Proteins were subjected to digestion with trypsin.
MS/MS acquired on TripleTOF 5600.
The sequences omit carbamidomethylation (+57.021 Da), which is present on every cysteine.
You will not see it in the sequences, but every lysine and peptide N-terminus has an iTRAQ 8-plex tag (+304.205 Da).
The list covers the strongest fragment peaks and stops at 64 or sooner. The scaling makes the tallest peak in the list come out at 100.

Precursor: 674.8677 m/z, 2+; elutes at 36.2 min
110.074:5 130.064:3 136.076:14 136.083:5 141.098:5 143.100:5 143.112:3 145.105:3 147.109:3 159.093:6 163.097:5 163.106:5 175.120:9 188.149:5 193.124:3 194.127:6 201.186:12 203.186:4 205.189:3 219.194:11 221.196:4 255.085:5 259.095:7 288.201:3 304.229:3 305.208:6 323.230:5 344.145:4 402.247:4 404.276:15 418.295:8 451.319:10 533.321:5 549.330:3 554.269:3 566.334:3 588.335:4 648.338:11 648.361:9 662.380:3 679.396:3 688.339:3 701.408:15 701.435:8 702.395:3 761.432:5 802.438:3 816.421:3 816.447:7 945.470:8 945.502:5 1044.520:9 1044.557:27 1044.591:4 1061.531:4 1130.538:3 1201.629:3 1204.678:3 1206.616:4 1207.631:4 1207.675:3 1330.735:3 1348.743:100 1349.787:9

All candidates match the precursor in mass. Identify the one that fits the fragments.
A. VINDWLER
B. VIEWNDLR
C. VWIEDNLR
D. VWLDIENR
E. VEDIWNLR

Choice E, VEDIWNLR.

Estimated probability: 99%
Fragment matches:
ion	m/z
imm W	159.093
y1	175.120
y2	288.201
y3	402.247
b1	404.276
b2	533.321
y4	588.335
b3	648.361
y5	701.408
b4	761.432
y6	816.447
y7	945.470
b6-NH3	1044.520
precursor	1348.743